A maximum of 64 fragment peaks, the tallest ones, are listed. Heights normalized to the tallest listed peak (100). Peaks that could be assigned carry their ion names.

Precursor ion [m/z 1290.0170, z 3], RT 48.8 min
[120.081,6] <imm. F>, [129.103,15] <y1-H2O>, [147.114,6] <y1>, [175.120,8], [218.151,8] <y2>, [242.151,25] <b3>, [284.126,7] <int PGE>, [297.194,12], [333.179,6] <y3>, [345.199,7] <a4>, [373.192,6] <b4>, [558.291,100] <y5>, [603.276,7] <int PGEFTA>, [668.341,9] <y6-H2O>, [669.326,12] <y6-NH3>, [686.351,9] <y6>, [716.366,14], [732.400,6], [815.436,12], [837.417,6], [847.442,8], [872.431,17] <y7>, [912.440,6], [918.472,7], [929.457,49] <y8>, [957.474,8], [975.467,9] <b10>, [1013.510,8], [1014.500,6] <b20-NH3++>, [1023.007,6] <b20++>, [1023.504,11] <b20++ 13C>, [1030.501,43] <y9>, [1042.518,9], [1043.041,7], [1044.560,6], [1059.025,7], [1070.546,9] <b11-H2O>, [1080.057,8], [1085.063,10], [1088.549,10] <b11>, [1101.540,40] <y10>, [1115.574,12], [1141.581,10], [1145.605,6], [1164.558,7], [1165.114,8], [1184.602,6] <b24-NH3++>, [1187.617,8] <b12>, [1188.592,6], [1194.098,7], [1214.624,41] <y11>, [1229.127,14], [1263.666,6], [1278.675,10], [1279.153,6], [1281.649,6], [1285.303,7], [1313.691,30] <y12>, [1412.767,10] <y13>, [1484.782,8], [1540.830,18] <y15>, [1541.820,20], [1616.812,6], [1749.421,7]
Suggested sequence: LAGMPGEFTAIVKTPTGDEEIAVGAVVLATGWQPQDAK (confidence 90%)
Modified residues: none
Elemental formula: C173H275N43O55S
Precursor error: +13.6 ppm
Share of listed intensity explained: 65%
Backbone bonds with an ion: 19 of 37
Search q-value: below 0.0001
Protein match: Heterodisulfide reductase, iron-sulfur-binding subunit, putative (DVU_0849, Q72DT0)
Observed mass: 3867.029 Da
Order taken from the database: L1-G3, P5-A10, K13-E20, I21-V23, G24-A25, P34-Q35

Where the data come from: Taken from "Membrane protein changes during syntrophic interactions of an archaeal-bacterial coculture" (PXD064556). The study covers Nitratidesulfovibrio vulgaris str. Hildenborough and Methanococcus maripaludis S2. Sample conditions: material: whole cells; medium: CCMA medium, anaerobic, 37 °C; time: stationary phase. The digesting enzyme was trypsin. Mass spectrometer: Orbitrap Exploris 480. Fragmentation method: HCD.